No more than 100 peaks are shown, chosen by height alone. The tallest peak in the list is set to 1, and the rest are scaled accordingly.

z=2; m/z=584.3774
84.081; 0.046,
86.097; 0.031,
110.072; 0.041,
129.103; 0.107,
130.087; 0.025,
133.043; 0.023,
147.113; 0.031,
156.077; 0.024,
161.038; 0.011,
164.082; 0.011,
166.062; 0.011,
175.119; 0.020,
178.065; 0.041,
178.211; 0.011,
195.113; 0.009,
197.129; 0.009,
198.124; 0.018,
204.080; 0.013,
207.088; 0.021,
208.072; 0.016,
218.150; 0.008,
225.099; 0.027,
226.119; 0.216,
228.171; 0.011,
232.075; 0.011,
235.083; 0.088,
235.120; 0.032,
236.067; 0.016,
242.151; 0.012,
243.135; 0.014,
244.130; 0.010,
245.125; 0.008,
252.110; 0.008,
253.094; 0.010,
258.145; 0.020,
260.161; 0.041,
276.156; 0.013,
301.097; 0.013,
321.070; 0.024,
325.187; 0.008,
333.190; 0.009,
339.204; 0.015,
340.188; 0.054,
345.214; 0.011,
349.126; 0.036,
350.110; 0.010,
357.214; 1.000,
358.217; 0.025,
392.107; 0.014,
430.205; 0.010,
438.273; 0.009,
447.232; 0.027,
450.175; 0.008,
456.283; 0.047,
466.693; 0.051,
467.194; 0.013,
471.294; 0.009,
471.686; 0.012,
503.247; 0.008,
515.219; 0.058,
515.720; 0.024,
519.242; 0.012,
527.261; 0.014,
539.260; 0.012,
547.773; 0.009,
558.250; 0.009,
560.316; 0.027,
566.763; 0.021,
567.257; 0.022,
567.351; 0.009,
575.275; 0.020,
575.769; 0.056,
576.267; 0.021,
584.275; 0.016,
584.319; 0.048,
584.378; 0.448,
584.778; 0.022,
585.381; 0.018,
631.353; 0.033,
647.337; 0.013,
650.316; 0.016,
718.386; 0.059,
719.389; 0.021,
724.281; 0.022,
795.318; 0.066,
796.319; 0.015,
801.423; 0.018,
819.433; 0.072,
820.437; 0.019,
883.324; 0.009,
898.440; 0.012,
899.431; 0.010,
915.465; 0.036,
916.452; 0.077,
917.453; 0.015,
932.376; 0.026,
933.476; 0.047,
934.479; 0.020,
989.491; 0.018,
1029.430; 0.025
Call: unknown
Precursor neutral mass: 1166.740 Da

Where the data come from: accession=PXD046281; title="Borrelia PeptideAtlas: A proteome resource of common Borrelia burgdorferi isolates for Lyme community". Material from Borreliella burgdorferi was analysed. Experimental condition: run type: fraction series; strain: B31-5A4; extract: total proteome, high pH reversed-phase fractionation; fraction: fraction 14.